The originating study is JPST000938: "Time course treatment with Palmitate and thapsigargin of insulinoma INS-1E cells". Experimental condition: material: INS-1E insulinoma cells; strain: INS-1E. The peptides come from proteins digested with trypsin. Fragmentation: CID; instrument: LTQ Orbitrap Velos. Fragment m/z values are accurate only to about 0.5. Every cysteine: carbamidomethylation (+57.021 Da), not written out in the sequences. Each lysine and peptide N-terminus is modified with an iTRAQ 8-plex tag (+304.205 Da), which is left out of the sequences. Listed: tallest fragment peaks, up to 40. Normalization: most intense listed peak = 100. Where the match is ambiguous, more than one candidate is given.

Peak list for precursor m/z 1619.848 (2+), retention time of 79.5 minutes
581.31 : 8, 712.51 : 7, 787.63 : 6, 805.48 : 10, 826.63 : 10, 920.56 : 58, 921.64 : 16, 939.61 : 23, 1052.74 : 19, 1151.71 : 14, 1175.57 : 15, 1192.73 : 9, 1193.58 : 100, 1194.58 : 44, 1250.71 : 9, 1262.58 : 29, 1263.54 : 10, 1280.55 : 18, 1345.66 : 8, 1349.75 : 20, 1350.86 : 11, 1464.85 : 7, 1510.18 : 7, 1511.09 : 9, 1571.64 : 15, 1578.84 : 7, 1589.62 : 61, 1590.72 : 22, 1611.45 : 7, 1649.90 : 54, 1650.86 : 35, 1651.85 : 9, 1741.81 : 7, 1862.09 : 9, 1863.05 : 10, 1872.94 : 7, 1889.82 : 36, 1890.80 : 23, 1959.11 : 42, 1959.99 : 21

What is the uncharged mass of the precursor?
The calculation (m/z − 1.00728) × 2 returns 3237.681 Da.

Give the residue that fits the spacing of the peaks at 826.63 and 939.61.
Difference 112.98, in line with leucine or isoleucine (L/I) (residue mass 113.08).

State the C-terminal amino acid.
That is lysine (K).

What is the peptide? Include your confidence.
IYSHDGTDSPPDANDVVVILNNFK (very high)

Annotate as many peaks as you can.
712.51 -> y3 +NFK, 826.63 -> y4 +N, 939.61 -> y5 +L, 1052.74 -> y6 +I, 1151.71 -> y7 +V, 1250.71 -> y8 +V, 1464.85 -> y10 +DV, 1578.84 -> y11 +N, 1649.90 -> y12 +A, 1862.09 -> y14 +PD, 1959.11 -> y15 +P, 805.48 -> b4, 920.56 -> b5 +D, 1193.58 -> b8 +GTD, 1280.55 -> b9 +S, 1589.62 -> b12 +PPD, 1889.82 -> b15 +AND, 787.63 -> b4-H2O, 1175.57 -> b8-H2O, 1262.58 -> b9-H2O, 1571.64 -> b12-H2O, 1872.94 -> b15-NH3, 1349.75 -> y9 or a10, 1194.58 -> b8 iso1, 1263.54 -> b9-H2O iso1, 1590.72 -> b12 iso1, 1650.86 -> y12 iso1, 1863.05 -> y14 iso1, 1890.80 -> b15 iso1, 1959.99 -> y15 iso1

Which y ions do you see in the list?
y3, y4, y5, y6, y7, y8, y10, y11, y12, y14 and y15.

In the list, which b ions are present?
b4, b5, b8, b9, b12 and b15.

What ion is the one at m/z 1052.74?
It is y6 at m/z 1052.74: the last 6 residues (ILNNFK), charge 1+.